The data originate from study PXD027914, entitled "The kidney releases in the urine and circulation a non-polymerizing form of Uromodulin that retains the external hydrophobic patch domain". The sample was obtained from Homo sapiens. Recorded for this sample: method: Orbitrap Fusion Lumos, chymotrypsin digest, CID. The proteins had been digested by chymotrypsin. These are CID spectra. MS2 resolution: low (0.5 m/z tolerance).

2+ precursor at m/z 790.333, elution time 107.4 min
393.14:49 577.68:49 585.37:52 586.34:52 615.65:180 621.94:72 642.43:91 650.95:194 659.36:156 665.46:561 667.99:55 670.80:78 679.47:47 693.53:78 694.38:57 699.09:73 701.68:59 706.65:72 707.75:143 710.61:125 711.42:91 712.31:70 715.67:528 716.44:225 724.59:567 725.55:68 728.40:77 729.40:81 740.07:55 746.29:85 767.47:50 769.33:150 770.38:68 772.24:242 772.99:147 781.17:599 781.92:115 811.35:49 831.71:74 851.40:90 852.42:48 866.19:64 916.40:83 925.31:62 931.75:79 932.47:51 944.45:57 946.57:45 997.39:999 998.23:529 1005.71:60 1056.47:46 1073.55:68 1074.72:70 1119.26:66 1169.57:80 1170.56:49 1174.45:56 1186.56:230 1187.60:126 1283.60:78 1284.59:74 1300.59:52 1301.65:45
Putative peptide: GGGSFGGGSFGGGGFGGGGF
How sure: medium
Measured neutral mass: 1578.651 Da
Annotation:
- y10, 769.33
- y11, 916.40
- y15, 1174.45
- b10, 811.35
- b12, 925.31
- b15, 1186.56
- b17, 1300.59
- parent-H2O 2+, 781.17
- y10 iso1, 770.38
- b15 iso1, 1187.60
- b17 iso1, 1301.65